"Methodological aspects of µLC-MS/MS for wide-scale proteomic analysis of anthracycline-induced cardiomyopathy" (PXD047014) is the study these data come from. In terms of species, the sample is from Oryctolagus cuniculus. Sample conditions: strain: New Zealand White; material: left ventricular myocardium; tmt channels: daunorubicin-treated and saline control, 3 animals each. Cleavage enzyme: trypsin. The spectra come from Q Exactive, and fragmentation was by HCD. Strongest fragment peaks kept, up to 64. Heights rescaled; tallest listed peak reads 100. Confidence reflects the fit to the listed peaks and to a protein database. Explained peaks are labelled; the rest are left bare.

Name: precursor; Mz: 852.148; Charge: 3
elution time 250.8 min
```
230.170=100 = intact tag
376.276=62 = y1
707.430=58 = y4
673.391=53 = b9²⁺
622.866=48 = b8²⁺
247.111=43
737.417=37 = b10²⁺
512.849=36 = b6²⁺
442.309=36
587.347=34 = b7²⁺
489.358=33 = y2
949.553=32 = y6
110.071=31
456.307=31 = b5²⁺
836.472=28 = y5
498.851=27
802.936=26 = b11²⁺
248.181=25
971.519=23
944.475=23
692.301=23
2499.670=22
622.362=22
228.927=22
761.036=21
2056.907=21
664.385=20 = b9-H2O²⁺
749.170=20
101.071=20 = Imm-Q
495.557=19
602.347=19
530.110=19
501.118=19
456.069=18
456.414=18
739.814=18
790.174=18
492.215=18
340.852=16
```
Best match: [+229.1629]-AGK[+229.1629]PVIC[+45.9877]ATQMLESMIK[+229.1629] at M+1
Confidence: 99%
Theoretical neutral mass: 2552.4171 Da
Intensity explained: 53%
Precursor neutral mass: 2553.422 Da (M+1 peak)
Order not shown by the fragments: A1-V5, S14-M15